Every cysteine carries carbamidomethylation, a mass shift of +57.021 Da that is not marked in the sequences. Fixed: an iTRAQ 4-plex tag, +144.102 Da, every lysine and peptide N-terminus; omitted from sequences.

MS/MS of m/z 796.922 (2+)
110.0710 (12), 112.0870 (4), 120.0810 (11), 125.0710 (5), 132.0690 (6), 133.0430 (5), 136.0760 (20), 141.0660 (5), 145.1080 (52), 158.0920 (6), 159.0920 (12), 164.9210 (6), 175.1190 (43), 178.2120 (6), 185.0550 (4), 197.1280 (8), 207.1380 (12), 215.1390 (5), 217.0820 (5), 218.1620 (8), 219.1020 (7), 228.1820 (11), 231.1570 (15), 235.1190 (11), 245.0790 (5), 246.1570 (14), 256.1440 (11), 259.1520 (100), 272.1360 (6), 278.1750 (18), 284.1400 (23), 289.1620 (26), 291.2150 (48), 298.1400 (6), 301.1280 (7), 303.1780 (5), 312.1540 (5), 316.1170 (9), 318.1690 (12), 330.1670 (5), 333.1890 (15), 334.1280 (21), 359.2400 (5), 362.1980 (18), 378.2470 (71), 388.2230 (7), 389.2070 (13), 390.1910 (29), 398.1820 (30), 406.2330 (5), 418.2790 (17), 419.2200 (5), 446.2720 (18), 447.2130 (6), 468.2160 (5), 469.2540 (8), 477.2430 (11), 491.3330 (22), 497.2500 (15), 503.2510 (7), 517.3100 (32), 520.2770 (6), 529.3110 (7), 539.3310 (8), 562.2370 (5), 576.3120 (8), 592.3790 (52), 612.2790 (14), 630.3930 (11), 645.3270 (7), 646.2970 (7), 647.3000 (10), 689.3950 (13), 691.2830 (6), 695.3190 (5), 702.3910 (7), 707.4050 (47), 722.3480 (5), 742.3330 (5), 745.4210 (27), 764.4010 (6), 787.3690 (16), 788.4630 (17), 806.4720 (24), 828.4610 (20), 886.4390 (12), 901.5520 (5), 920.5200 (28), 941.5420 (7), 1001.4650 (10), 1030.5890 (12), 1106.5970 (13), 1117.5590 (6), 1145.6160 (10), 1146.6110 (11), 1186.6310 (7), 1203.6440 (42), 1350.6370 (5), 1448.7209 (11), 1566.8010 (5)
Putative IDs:
  NMPWNVDTLSK	99%
Molecular formula: C65[13C]6H113N17[15N]2O20S
Calculated monoisotopic mass: 1591.8272 Da
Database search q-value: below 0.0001
Measured neutral mass: 1591.829 Da
Identified fragments: b1 = 259.1520, y2 = 378.2470, y4 = 592.3790, intact tag = 145.1080, y1 = 291.2150, y5 = 707.4050, y9 = 1203.6440, internal PWN = 398.1820, b2 = 390.1910, y7 = 920.5200, y6 = 806.4720, internal PW = 284.1400, y3 = 491.3330, a2 = 362.1980, y6-H2O = 788.4630, b5 = 787.3690, internal PWNV = 497.2500, a1 = 231.1570, internal PWNVD = 612.2790, y5-H2O = 689.3950, y8 = 1106.5970, b6 = 886.4390, imm(W) = 159.0920, internal PW-CO = 256.1440, b7 = 1001.4650, internal TL-H2O = 197.1280, internal WN = 301.1280, y9-NH3 = 1186.6310, internal DTL = 330.1670, internal DT = 217.0820, internal TL = 215.1390, internal DTL-H2O = 312.1540

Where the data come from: In terms of species, the sample is from Mus musculus. Experimental condition: material: sperm; itraq mix: Cmtm4 knockout and wild type. enzyme=trypsin. MS/MS acquired on Q Exactive.